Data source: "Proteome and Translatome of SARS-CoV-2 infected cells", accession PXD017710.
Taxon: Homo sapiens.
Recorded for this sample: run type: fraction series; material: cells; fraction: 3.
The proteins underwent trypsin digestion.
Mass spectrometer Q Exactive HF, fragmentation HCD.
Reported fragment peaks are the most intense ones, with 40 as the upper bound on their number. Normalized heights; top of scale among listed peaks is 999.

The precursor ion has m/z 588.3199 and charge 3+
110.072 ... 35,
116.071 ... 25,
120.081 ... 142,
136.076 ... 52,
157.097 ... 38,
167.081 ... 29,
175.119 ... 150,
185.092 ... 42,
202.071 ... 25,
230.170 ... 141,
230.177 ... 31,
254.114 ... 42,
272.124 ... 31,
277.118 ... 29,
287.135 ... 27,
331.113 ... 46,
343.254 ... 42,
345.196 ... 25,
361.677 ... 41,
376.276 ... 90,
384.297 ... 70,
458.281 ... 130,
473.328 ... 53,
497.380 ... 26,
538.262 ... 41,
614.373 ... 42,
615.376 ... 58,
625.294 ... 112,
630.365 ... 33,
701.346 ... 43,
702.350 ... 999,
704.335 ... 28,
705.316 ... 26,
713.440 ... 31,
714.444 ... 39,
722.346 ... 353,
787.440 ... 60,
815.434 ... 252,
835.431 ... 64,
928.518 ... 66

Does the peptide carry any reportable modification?
Yes. To report: a TMT 6/10/11-plex tag on the N-terminus.

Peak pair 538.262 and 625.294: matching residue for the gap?
Between the peaks lies a gap of 87.032, matching serine (S), for which the residue mass is 87.032.

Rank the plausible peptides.
[+229.1629]-LDEDIILPSSFER
Reliability: very high
Other contenders: -

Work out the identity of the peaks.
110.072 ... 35 unassigned,
116.071 ... 25 unassigned,
120.081 ... 142 Imm-F,
136.076 ... 52 unassigned,
157.097 ... 38 internal PS-CO,
167.081 ... 29 internal PS-H2O,
175.119 ... 150 y1,
185.092 ... 42 internal PS,
202.071 ... 25 unassigned,
230.170 ... 141 whole tag,
230.177 ... 31 unassigned,
254.114 ... 42 internal PSS-H2O,
272.124 ... 31 internal PSS,
277.118 ... 29 internal FE,
287.135 ... 27 y2-NH3,
331.113 ... 46 unassigned,
343.254 ... 42 b1,
345.196 ... 25 unassigned,
361.677 ... 41 y6++,
376.276 ... 90 unassigned,
384.297 ... 70 unassigned,
458.281 ... 130 b2,
473.328 ... 53 unassigned,
497.380 ... 26 unassigned,
538.262 ... 41 y4,
614.373 ... 42 unassigned,
615.376 ... 58 unassigned,
625.294 ... 112 y5,
630.365 ... 33 unassigned,
701.346 ... 43 unassigned,
702.350 ... 999 b4,
704.335 ... 28 y6-H2O,
705.316 ... 26 y6-NH3,
713.440 ... 31 unassigned,
714.444 ... 39 unassigned,
722.346 ... 353 y6,
787.440 ... 60 a5,
815.434 ... 252 b5,
835.431 ... 64 y7,
928.518 ... 66 b6

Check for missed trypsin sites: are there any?
Count: 0.

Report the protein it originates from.
HERV-H LTR-associating protein 2 (HHLA2, Q9UM44), residues 43 to 55.